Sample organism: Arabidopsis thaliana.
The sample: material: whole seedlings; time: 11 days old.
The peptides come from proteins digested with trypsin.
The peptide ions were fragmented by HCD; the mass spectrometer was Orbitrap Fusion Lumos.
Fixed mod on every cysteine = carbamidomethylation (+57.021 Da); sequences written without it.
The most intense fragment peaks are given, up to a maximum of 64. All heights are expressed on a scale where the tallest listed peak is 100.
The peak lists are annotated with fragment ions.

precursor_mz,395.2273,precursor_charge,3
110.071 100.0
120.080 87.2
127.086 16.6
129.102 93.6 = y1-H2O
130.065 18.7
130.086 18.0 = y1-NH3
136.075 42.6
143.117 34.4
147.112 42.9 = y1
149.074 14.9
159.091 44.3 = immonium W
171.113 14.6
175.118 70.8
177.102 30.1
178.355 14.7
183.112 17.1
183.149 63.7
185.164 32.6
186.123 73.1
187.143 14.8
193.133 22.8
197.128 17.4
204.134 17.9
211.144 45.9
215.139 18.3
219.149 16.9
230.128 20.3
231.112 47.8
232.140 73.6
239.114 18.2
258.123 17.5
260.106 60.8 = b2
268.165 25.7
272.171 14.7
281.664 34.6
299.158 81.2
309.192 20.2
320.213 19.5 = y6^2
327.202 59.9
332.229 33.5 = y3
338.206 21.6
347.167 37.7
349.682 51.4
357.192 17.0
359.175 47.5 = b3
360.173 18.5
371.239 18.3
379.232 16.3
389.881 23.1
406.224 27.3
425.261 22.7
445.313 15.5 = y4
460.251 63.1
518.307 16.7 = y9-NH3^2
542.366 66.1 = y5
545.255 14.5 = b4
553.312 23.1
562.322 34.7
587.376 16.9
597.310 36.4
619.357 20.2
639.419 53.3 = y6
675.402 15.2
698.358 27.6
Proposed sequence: MQVWPPIGKK (almost certain, 99%)
PTMs: none; Error: +1.5 ppm; Share of listed intensity explained: 24%; Order not fixed by the main ion series: M1-Q2, G8-K9